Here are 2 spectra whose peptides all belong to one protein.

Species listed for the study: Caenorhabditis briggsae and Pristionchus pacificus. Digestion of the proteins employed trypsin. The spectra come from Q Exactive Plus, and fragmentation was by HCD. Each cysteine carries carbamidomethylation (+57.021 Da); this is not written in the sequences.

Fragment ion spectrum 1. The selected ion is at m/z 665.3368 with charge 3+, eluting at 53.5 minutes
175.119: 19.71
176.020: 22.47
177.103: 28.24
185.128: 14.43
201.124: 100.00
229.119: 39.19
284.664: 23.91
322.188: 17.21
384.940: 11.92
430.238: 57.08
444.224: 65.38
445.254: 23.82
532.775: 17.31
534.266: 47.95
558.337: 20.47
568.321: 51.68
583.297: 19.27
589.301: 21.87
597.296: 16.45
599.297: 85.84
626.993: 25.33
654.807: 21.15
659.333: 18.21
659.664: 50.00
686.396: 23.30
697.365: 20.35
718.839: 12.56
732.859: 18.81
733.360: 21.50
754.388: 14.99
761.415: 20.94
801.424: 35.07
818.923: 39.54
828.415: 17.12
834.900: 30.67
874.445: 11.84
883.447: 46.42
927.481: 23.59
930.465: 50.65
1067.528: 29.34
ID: DLEDKNIVHEDQLAAQR (very strong, 99%)
Fragment assignments: 201.124 (a2); 930.465 (y8); 659.664 (precursor-NH3+++); 534.266 (y9++); 883.447 (y15++); 818.923 (y14++); 229.119 (b2); 801.424 (y7); 1067.528 (y9); 626.993 (y16+++); 445.254 (y4); 927.481 (b8); 686.396 (y6); 589.301 (y15+++); 654.807 (b11++); 761.415 (y13++); 558.337 (y5); 697.365 (y12++); 175.119 (y1); 659.333 (precursor-H2O+++); 532.775 (b9++); 828.415 (b7); 597.296 (b10++); 185.128 (int LA); 718.839 (b12++); 874.445 (y15-H2O++)

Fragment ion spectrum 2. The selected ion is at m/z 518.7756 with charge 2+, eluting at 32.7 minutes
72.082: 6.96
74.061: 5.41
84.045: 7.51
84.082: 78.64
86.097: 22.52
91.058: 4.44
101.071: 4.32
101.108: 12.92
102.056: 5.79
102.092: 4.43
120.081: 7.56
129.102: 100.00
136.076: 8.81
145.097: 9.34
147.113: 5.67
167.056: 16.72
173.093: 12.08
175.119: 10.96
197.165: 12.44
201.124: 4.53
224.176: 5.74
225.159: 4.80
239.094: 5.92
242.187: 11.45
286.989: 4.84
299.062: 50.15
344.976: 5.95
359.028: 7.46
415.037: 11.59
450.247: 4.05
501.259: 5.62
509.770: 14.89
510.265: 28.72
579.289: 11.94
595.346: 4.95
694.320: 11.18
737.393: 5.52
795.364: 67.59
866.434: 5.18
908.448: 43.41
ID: KLTDEQFR (very strong, 99%)
Fragment assignments: 84.082 (imm K-NH3); 795.364 (y6); 908.448 (y7); 510.265 (precursor-NH3++); 86.097 (imm L/I); 509.770 (precursor-H2O++); 101.108 (a1); 579.289 (y4); 242.187 (b2); 694.320 (y5); 175.119 (y1); 120.081 (imm F); 84.045 (imm E-H2O); 102.056 (imm E); 224.176 (b2-H2O); 74.061 (imm T); 225.159 (b2-NH3); 101.071 (imm Q); 450.247 (y3)

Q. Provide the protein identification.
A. Myo-1 (WBGene00117765, A0A2A6B5H4, Pristionchus pacificus).